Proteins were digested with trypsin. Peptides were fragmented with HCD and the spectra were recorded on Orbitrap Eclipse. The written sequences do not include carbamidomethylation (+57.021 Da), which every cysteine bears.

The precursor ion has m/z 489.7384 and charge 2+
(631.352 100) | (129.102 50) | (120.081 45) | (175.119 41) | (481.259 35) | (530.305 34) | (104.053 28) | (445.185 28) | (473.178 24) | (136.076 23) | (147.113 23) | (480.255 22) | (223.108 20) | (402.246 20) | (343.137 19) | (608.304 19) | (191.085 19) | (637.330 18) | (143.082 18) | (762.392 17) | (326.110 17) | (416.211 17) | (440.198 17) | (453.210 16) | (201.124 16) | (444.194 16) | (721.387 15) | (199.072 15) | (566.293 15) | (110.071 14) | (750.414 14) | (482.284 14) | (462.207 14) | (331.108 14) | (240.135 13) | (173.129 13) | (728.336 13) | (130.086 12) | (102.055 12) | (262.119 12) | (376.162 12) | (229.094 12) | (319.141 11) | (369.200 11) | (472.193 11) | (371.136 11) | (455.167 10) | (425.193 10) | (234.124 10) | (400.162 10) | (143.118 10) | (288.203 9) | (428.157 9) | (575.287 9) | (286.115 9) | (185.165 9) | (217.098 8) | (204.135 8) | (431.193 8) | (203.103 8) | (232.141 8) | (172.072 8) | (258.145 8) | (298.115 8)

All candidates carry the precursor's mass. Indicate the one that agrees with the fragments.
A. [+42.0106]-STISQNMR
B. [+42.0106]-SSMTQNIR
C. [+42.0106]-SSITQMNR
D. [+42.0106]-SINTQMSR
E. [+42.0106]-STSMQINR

[+42.0106]-SSMTQNIR, choice B. Totals of matched b and y ions: 1 for A, 6 for B, 2 for C, 1 for D and 3 for E.

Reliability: 99%
Annotated peaks:
ion	m/z
a1	102.055
imm(M)	104.053
y1	175.119
b2-H2O	199.072
y2	288.203
y3	402.246
y7-H2O(2+)	416.211
y4	530.305
y5	631.352
y6	762.392
Another precursor seems to contribute: QTLAIYDR, 2+, precursor 490.27. Ions: y3 453.210, y4 566.293, y5 637.330, y6 750.414